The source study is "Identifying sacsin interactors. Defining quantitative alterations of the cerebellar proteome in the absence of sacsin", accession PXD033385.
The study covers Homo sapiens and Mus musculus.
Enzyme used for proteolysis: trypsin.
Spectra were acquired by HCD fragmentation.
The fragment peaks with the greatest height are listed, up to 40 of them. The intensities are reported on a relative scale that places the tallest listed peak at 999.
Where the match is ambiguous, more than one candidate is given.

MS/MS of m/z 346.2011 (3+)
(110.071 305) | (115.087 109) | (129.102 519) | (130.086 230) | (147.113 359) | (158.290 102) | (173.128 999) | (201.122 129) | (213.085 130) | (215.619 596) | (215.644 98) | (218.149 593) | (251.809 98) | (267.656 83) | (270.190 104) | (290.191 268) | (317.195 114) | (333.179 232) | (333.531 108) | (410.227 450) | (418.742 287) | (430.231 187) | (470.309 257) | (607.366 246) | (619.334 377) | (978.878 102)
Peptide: SLLRHPDAK, 0.99
Mods: none; Calculated mass: 1035.5825 Da; Mass error: -1.0 ppm; Bond coverage: 6 of 8; Protein match: 2-oxoglutarate dehydrogenase-like, mitochondrial (Ogdhl, E9Q7L0); Location: 866-874; Observed mass: 1035.581 Da; Residues whose order the peaks leave open: S1-L2, L3-R4
Assignments:
ion	m/z
y1	147.113
y2	218.149
y3	333.179
y4	430.231
y4²⁺	215.619
y7²⁺	418.742
b2	201.122
b4	470.309
b5	607.366
b7²⁺	410.227
y1-H2O	129.102
y1-NH3	130.086
a2	173.128
internal PD	213.085
H immonium	110.071